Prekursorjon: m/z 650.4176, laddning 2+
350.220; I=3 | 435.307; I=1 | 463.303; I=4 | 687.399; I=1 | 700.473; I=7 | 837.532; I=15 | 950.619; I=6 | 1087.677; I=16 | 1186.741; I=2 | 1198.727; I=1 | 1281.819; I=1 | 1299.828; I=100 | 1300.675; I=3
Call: IVHIHSVIILR
Confidence: firm
PTMs: none
Chemical formula: C61H106N18O13
Theoretical neutral mass: 1298.8187 Da
Explained intensity: 96%
Backbone bonds with an ion: 6 of 10
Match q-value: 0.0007
Precursor neutral mass: 1298.821 Da
Ion assignments:
700.473 → y6
837.532 → y7
950.619 → y8
1087.677 → y9
1186.741 → y10
350.220 → b3
463.303 → b4
687.399 → b6
435.307 → a4
1299.828 → precursor

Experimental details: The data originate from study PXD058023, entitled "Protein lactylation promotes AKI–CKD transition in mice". The sample under study is from Mus musculus. Sample conditions: material: kidney. Enzyme: trypsin. The instrument in this experiment was timsTOF Pro. Where isotope peaks gave a fragment's charge, it was converted to its singly charged m/z.